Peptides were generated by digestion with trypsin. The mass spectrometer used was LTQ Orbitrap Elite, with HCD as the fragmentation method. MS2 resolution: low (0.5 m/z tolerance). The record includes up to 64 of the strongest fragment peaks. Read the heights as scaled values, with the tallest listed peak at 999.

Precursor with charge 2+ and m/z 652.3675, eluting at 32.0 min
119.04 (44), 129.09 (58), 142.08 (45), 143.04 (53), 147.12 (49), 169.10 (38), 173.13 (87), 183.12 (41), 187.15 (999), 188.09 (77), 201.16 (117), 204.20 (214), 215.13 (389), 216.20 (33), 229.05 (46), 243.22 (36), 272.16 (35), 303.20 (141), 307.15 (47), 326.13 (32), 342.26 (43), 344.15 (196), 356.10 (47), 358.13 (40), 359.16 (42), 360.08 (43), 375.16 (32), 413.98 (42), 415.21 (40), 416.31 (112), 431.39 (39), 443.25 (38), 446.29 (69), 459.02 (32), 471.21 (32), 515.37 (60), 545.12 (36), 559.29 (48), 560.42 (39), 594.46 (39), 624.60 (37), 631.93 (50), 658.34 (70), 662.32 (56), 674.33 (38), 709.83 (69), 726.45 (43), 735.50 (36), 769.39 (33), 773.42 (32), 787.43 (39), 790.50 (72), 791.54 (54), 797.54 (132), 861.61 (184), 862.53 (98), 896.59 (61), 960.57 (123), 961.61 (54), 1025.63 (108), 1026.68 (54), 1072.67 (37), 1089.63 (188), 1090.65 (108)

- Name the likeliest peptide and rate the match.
  TIEVAQM[+15.9949]VLVGK (0.95)

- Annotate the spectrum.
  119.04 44 none
129.09 58 y1-H2O
142.08 45 none
143.04 53 none
147.12 49 y1
169.10 38 none
173.13 87 none
183.12 41 none
187.15 999 a2
188.09 77 none
201.16 117 none
204.20 214 y2
215.13 389 b2
216.20 33 none
229.05 46 none
243.22 36 none
272.16 35 none
303.20 141 y3
307.15 47 none
326.13 32 b3-H2O
342.26 43 none
344.15 196 b3
356.10 47 none
358.13 40 none
359.16 42 none
360.08 43 none
375.16 32 none
413.98 42 none
415.21 40 none
416.31 112 y4
431.39 39 y8(2+)
443.25 38 b4
446.29 69 none
459.02 32 none
471.21 32 none
515.37 60 y5
545.12 36 none
559.29 48 none
560.42 39 none
594.46 39 none
624.60 37 none
631.93 50 none
658.34 70 none
662.32 56 y6
674.33 38 none
709.83 69 none
726.45 43 none
735.50 36 none
769.39 33 none
773.42 32 y7-NH3
787.43 39 none
790.50 72 y7
791.54 54 none
797.54 132 none
861.61 184 y8
862.53 98 y8 13C
896.59 61 none
960.57 123 y9
961.61 54 y9 13C
1025.63 108 none
1026.68 54 none
1072.67 37 none
1089.63 188 y10
1090.65 108 y10 13C

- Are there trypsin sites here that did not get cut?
  No, none.